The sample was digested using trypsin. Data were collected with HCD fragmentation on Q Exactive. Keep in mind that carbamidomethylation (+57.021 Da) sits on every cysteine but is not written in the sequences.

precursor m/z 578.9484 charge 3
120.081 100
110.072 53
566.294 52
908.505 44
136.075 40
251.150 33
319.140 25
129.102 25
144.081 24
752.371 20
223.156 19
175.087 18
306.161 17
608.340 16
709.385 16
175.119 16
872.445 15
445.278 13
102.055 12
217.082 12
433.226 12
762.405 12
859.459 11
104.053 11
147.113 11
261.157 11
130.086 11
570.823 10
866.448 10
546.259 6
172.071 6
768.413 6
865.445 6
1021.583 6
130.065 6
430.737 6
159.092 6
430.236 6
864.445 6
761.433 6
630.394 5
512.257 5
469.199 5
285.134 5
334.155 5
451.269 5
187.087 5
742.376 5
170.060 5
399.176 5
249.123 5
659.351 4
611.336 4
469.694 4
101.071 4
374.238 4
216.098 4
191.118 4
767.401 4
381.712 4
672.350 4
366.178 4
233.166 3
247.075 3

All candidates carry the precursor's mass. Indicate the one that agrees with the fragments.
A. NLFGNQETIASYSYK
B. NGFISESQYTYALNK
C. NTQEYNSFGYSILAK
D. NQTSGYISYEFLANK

NGFISESQYTYALNK (B).

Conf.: high
Assigned peaks: 120.081 is immonium F, 136.075 is immonium Y, 319.140 is b3, 129.102 is y1-H2O, 608.340 is y5, 709.385 is y6, 872.445 is y7, 445.278 is y4, 102.055 is immonium E, 147.113 is y1, 261.157 is y2, 130.086 is y1-NH3, 172.071 is b2, 101.071 is immonium Q, 374.238 is y3